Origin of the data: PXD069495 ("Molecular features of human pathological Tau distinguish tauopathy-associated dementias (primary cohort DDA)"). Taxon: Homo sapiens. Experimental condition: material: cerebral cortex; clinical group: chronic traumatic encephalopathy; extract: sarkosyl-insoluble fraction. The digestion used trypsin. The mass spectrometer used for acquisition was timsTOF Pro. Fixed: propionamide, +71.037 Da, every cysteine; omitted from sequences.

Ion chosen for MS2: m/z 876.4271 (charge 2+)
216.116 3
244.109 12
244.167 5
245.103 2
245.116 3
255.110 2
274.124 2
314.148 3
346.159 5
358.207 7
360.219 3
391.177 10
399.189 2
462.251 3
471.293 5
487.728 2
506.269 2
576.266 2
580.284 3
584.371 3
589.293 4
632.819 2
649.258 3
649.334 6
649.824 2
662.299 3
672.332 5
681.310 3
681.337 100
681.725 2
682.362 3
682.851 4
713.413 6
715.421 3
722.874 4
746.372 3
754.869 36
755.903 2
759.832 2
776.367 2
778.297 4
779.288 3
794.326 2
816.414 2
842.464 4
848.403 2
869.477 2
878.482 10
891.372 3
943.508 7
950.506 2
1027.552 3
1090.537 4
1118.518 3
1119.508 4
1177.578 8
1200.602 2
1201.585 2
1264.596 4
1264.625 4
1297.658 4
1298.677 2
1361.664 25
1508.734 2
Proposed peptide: GWFPSSM[Oxidation]TEEILNPK - confident
Modified residues: oxidation on M7; Molecular formula: C79H118N18O25S; Cleavages seen: 12 of 14; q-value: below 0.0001; Observed mass: 1750.840 Da; Order taken from the database: G1-W2, P14-K15
Assignments:
- a2, 216.116
- b2, 244.109
- y2, 244.167
- y3, 358.207
- b3, 391.177
- y4, 471.293
- y10-H2O^2+, 580.284
- y5, 584.371
- y10^2+, 589.293
- y11^2+, 632.819
- y12-CH4SO^2+, 649.334
- b6, 662.299
- y12-H2O^2+, 672.332
- y12^2+, 681.337
- y6, 713.413
- y13-CH4SO^2+, 722.874
- y13^2+, 754.869
- y7, 842.464
- y8, 943.508
- y9, 1090.537
- y10, 1177.578
- y11, 1264.596
- y12-CH4SO, 1297.658
- y12, 1361.664
- y13, 1508.734